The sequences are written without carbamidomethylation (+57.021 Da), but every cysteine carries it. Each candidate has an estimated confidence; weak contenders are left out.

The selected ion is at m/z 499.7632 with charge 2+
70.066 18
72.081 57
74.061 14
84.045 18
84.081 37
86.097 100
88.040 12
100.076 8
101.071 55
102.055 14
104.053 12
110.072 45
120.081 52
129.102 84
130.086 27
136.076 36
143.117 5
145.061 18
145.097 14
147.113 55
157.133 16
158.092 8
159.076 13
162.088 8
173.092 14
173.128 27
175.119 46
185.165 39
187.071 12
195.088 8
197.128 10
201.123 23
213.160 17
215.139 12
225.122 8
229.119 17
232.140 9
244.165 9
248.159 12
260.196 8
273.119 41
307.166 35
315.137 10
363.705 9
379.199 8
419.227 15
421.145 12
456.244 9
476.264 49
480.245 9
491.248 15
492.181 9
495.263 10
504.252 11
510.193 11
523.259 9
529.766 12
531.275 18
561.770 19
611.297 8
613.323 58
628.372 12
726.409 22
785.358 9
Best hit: SGQLHGLMR
Confidence: 99%
Mods: none | Chemical formula: C41H71N15O12S | Calculated monoisotopic mass: 997.5127 Da | Matched intensity: 41% | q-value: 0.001 | Order not shown by the fragments: G6-M8
Fragment assignments: 84.045 Imm-Q-NH3, 86.097 Imm-L/I, 101.071 Imm-Q, 104.053 Imm-M, 110.072 Imm-H, 145.061 b2, 158.092 y1-NH3, 175.119 y1, 273.119 b3, 307.166 y5^2, 363.705 y6^2, 419.227 y7-NH3^2, 456.244 y8^2, 476.264 y4, 491.248 p-NH3^2, 495.263 a5, 523.259 b5, 613.323 y5, 726.409 y6

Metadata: Digestion: trypsin.